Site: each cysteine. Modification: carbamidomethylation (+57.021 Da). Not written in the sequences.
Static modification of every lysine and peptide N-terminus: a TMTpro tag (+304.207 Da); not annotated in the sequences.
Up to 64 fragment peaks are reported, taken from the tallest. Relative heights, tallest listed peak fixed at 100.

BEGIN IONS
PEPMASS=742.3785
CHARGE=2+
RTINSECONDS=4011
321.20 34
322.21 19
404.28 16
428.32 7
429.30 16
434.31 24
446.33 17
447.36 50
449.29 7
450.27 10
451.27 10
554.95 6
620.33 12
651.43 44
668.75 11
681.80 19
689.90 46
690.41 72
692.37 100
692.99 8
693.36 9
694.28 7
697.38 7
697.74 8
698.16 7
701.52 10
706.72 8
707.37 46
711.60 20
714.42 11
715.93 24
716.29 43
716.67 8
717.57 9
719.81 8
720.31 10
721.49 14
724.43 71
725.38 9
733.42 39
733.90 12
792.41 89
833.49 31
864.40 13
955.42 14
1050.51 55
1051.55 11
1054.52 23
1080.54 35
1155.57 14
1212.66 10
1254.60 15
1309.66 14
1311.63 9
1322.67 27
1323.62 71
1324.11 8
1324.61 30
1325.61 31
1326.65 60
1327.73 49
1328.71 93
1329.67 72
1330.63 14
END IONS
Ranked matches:
1. EWGDYVTGPR	firm, 99%
Precursor error: -0.2 ppm | Matched intensity: 26% | Bonds covered: 9 of 9 | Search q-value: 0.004 | Protein's organism: Streptomyces formicae | Termini: one end was not made by the enzyme | Stretches of unproven order: none
What each peak is: y6 = 692.37, y7 2+ +D = 404.28, y8 +G = 864.40, y9 +W = 1050.51, b1 +E = 434.31, b2 +W = 620.33, b4 +GD = 792.41, b5 +Y = 955.42, b6 +V = 1054.52, b7 +T = 1155.57, b8 +G = 1212.66, b9 +P = 1309.66, parent-H2O 2+ = 733.42, y9 13C = 1051.55

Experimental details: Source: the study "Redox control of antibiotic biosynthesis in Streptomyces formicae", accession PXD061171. organism=Streptomyces formicae. The digest was prepared with trypsin. MS/MS on Orbitrap Eclipse, fragmentation by CID. Low-resolution MS/MS; allow 0.5 m/z on fragment masses.